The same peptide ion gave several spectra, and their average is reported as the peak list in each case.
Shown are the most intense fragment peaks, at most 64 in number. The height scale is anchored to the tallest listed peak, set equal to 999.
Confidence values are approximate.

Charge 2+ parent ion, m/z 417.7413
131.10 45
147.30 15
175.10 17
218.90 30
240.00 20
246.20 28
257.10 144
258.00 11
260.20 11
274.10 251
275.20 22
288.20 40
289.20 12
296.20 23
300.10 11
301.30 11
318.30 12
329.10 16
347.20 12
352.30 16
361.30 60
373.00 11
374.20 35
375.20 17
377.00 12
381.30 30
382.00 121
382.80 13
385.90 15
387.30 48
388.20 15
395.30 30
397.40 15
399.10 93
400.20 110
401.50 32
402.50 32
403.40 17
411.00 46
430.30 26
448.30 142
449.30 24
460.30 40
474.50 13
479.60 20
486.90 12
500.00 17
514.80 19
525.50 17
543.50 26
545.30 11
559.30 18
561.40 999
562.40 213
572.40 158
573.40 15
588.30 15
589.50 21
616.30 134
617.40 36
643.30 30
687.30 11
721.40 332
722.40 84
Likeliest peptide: IC(cam)LSTLK
Match probability: 99%
Elemental formula: C36H67N9O11S
Intensity explained: 60%
Protein match: Ubiquitin-conjugating enzyme E2 13 (ubc13, O13685)
Order not fixed by the main ion series: T5-K7
Assigned peaks: 561.40 y5+, 721.40 y6+, 274.10 b2+, 562.40 y5+ M+1, 257.10 b2-NH3+, 448.30 y4+, 722.40 y6+ M+1, 361.30 y3+, 387.30 b3+, 246.20 a2+, 430.30 y4-H2O+, 449.30 y4+ M+1, 388.20 b3+ M+1

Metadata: Sample: Schizosaccharomyces pombe. The experiment used CID for fragmentation. Fragments were measured at unit resolution, so match them within 0.5 m/z.